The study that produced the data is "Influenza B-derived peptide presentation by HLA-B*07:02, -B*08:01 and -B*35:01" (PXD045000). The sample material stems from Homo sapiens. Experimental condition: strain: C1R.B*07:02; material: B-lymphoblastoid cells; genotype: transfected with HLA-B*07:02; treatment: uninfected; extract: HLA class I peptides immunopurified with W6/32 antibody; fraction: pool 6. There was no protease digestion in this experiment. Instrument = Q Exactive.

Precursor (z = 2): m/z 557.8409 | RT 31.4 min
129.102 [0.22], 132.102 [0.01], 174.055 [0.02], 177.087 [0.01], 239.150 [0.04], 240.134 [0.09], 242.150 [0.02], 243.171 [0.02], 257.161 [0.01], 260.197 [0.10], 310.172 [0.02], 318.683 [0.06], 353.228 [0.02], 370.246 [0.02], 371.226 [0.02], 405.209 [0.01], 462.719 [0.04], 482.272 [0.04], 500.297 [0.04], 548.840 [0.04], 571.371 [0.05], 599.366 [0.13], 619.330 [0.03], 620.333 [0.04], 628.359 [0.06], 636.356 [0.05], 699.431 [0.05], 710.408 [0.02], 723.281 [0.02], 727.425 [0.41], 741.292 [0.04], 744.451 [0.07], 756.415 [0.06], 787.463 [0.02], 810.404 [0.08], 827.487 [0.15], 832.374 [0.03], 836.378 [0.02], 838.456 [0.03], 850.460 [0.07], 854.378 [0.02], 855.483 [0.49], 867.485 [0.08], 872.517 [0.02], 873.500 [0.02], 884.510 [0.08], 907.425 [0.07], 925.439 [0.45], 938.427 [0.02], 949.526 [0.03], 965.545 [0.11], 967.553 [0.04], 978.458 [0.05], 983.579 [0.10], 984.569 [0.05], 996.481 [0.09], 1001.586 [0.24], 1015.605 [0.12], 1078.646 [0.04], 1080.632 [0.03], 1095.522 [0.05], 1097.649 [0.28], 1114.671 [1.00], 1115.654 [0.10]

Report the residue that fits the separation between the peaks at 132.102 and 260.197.
Difference 128.095, in line with lysine (K) (residue mass 128.095).

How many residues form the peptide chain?
A total of 9 residues.

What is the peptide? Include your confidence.
VPRFVQQKL
Reliability: very high

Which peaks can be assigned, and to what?
1114.671 p+ | 855.483 b7+ | 727.425 b6+ | 827.487 a7+ | 599.366 b5+ | 1015.605 y8+ | 260.197 y2+ | 983.579 b8+ | 756.415 int. PRFVQQ | 628.359 int. PRFVQ | 571.371 a5+ | 699.431 a6+ | 500.297 b4+ | 548.840 p-H2O++ | 838.456 b7-NH3+ | 371.226 y3-NH3+ | 370.246 y3-H2O+ | 353.228 b3+ | 243.171 y2-NH3+ | 132.102 y1+